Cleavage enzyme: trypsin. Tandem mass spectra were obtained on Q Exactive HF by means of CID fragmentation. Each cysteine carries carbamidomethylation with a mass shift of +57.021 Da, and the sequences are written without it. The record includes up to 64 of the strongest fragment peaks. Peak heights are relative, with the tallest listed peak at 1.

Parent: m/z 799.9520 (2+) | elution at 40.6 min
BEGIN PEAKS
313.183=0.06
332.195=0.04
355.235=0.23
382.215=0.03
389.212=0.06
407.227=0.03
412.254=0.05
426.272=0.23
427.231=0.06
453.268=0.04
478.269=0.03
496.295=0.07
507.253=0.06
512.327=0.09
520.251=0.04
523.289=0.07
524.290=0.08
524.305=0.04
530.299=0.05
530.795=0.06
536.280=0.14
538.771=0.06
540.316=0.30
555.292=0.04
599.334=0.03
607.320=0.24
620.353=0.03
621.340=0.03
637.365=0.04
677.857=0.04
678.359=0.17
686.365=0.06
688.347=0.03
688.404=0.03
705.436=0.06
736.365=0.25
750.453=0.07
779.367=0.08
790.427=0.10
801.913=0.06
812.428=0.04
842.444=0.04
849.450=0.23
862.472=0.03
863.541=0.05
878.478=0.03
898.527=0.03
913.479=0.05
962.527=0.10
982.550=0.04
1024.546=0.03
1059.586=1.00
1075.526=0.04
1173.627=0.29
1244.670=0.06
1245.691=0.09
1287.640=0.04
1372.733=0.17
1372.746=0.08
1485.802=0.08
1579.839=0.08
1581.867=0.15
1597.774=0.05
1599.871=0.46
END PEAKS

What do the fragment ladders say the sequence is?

The precursor m/z of 799.9520 at charge 2+ translates to a neutral mass of 1597.889 Da.

y-ion ladder, read starting at the C-terminus, from H2O plus a proton (19.018):
y? 332.195: +313.177 = a gap, not read here
y? 389.212: +57.017 = G
y? 536.280: +147.068 = F
y? 607.320: +71.040 = A
y? 736.365: +129.045 = E
y? 849.450: +113.085 = L/I
y? 962.527: +113.077 = L/I
y? 1059.586: +97.059 = P
y? 1173.627: +114.041 = N
y? 1244.670: +71.043 = A
y? 1372.733: +128.063 = Q
y? 1485.802: +113.069 = L/I
Last y ion to whole peptide (MH+): 113.09 = L/I

b ladder from the N-terminus, baseline proton = 1.007:
b? 355.235: +354.228 = a gap, not read here
b? 426.272: +71.037 = A
b? 540.316: +114.044 = N
b? 637.365: +97.049 = P
b? 750.453: +113.088 = L/I
b? 863.541: +113.088 = L/I

What the steps support is LLQANPLLEAFG(313.177 Da); they leave the rest open. Mass does not tell L from I, so L stands for either.

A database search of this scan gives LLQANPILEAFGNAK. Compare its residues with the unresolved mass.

- NAK: calculated 313.175, observed 313.177
Whole peptide: calculated 1597.883 Da, measured 1597.889.

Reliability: very likely
Alternatives: IIQANPLLEAFGNAK [long shot]
Fragment assignments (best match):
1059.59  y10
540.32  b5
1173.63  y11
736.37  y7
607.32  y6
849.45  y8
426.27  b4
355.24  b3
1372.73  y13
678.36  y13-NH3^2+
536.28  y5
962.53  y9
1485.80  y14
523.29  b5-NH3
750.45  b7
1244.67  y12
427.23  internal-LQAN
389.21  y4
530.30  y10^2+
863.54  b8
677.86  y13-H2O^2+
637.37  b6
332.20  y3
524.31  internal-PILEA